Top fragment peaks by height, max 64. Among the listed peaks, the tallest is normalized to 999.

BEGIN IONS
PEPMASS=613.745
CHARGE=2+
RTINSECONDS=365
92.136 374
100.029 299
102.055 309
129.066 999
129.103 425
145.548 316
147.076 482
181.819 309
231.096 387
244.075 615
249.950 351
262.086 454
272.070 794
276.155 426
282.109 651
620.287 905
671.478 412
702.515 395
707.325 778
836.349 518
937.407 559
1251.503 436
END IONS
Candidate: EC(cam)TESGSAEEK - 99%
Calculated mass: 1225.4769 Da
Neutral mass: 1225.475 Da
Order taken from the database: E1-C2, G6-E9, E10-K11
Peak identities:
276.155,y2 +EK
620.287,y6
707.325,y7 +S
836.349,y8 +E
937.407,y9 +T
129.103,y1-H2O
272.070,b2-H2O
102.055,a1
262.086,a2
231.096,int(TE)

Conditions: The proteins underwent trypsin digestion. Fragmented using HCD.